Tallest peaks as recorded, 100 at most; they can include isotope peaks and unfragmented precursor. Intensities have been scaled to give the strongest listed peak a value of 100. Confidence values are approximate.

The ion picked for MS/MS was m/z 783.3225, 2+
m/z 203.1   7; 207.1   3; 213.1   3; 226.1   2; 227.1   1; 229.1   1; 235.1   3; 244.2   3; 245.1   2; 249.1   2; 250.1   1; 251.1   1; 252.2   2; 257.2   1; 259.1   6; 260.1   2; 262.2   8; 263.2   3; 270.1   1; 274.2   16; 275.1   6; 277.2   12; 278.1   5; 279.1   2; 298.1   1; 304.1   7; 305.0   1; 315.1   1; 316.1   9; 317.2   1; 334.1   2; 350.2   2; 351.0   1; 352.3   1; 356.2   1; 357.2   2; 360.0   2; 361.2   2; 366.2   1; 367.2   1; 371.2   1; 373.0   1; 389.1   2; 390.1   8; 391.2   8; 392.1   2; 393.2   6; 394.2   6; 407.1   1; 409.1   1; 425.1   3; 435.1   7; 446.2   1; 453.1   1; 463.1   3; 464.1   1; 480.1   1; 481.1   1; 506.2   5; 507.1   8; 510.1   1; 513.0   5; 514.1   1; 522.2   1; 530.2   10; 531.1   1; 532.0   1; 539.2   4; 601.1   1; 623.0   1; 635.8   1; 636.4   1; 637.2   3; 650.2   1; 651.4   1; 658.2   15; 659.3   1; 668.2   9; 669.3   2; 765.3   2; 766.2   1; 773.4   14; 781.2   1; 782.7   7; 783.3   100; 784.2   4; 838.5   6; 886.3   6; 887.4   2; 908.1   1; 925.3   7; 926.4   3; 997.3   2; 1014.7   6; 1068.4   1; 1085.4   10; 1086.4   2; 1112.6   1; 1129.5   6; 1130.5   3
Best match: EM(+15.99)GFC(+57.02)SGIENYSR
Estimated confidence: 0.99
Other contenders: -
Modifications: oxidation on M2 and carbamidomethylation on C5
Elemental formula: C64H96N18O24S2
Monoisotopic mass: 1564.6286 Da
Bonds covered: 10 of 12
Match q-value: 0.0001
Observed mass: 1564.630 Da
Residues whose order the peaks leave open: E1-M2, S12-R13
What each peak is:
mz,ion
244.2,y2-H2O
249.1,a2
259.1,b2-H2O
262.2,y2
277.2,b2
316.1,b3-H2O
334.1,b3
407.1,y3-H2O
425.1,y3
453.1,a4
463.1,b4-H2O
464.1,b4-H2O M+1
481.1,b4
522.2,y4-NH3
539.2,y4
650.2,y5-H2O
668.2,y5
669.3,y5 M+1
781.2,y6
838.5,y7
925.3,y8
926.4,y8 M+1
1068.4,y9-NH3
1085.4,y9
1086.4,y9 M+1

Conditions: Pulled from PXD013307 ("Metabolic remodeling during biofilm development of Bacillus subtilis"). Species of origin: Bacillus subtilis subsp. subtilis NCIB 3610 = ATCC 6051 = DSM 10. Experimental condition: strain: NCIB 3610; material: pellicle biofilm cells; time: 32 h. Proteins were digested with trypsin. Fragmentation was done with HCD. Fragments were measured at unit resolution, so match them within 0.5 m/z.